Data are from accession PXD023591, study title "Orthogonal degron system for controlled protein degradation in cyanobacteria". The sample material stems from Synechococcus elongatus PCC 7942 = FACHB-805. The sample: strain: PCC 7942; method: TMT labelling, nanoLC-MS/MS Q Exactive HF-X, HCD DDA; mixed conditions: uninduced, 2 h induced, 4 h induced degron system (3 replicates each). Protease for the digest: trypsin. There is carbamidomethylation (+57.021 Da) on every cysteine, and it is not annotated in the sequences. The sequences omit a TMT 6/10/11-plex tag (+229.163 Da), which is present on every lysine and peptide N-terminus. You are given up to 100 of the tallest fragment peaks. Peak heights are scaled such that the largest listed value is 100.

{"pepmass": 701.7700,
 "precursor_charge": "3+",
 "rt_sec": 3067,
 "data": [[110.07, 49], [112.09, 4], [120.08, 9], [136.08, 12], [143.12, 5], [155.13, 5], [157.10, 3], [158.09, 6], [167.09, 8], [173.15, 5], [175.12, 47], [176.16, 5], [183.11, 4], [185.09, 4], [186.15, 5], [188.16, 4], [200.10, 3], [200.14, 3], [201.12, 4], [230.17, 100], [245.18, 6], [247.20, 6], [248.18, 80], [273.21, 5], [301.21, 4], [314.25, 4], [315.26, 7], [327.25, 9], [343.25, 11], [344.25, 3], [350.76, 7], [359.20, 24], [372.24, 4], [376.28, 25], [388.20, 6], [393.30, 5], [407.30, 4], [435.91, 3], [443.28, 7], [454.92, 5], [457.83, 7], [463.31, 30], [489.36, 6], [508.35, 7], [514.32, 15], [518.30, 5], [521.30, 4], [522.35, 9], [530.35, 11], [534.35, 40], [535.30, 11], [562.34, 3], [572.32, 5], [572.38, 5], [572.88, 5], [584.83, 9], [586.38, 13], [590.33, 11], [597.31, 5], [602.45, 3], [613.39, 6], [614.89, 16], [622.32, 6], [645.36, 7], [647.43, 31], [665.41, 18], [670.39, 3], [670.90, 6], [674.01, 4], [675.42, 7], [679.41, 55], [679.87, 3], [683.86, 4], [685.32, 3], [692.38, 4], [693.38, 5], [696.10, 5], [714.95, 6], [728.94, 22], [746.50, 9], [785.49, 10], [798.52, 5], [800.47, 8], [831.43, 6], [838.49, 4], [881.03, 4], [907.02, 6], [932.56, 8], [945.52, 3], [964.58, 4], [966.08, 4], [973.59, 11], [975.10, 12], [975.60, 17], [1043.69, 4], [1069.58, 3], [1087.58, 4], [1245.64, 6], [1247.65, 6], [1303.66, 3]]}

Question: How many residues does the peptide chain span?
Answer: Length: 13 residues.

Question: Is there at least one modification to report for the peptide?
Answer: No modification to report.

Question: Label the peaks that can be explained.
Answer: 230.17 whole tag, 679.41 b(8)++, 534.35 y(3)+, 647.43 y(4)+, 463.31 y(2)+, 376.28 y(1)+, 728.94 b(9)++, 614.89 b(7)++, 586.38 b(6)++, 343.25 b(1)+, 785.49 b(10)++, 522.35 b(5)++, 746.50 y(5)+, 932.56 y(7)+, 315.26 a(1)+, 350.76 b(2)++, 457.83 b(4)++, 670.90 b(8)-NH3++, 696.10 precursor-NH3+++, 881.03 y(12)++, 1043.69 b(5)+, 407.30 b(3)++

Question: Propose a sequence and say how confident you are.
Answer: IKITEQGEVLASK
Conf.: very strong, 99%

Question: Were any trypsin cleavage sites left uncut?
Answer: Uncut after K2; total 1.

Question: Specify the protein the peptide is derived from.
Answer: Phosphoenolpyruvate carboxylase (ppc, P06516, Synechococcus sp.), residues 761 to 773; number of other genes with the same peptide: 1.

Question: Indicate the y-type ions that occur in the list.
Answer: y1, y2, y3, y4, y5, y7 and y12.